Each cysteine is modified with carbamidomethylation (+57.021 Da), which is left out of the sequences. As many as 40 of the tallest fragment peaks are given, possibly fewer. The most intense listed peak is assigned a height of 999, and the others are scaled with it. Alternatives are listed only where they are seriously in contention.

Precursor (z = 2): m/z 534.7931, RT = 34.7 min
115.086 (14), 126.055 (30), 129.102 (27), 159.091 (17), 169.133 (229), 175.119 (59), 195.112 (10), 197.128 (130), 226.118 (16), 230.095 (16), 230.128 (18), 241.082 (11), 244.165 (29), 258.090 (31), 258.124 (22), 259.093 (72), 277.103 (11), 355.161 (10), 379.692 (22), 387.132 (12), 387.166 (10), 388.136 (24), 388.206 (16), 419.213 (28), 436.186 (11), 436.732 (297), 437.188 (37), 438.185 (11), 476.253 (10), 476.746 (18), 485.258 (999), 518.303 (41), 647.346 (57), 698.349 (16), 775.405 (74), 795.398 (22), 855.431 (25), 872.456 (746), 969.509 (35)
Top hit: VPPQESQKR
Probability: 0.99
Chemical formula: C45H77N15O15
Calculated monoisotopic mass: 1067.5724 Da
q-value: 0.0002
Measured neutral mass: 1067.572 Da
Specificity: one end was not made by the enzyme
Residues the ladder does not order: S6-K8
What each peak is:
a(2): 169.13
y(1): 175.12
int PP: 195.11
b(2): 197.13
int PQ: 226.12
int PQE: 355.16
y(6)-NH3²⁺: 379.69
y(6)²⁺: 388.21
y(7)²⁺: 436.73
y(8)-H2O²⁺: 476.25
y(8)-NH3²⁺: 476.75
y(8)²⁺: 485.26
y(4): 518.30
y(5): 647.35
int PQESQK: 698.35
y(6): 775.41
y(7)-NH3: 855.43
y(7): 872.46
y(8): 969.51

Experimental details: Sample conditions: organism: Glycine max; material: soybean protein isolate; extract: alkaline extraction, acid precipitation, soluble at pH 7.2, ultrafiltration 3 kDa. Digestion: trypsin. Fragmentation by HCD; spectra measured on Orbitrap Exploris 480.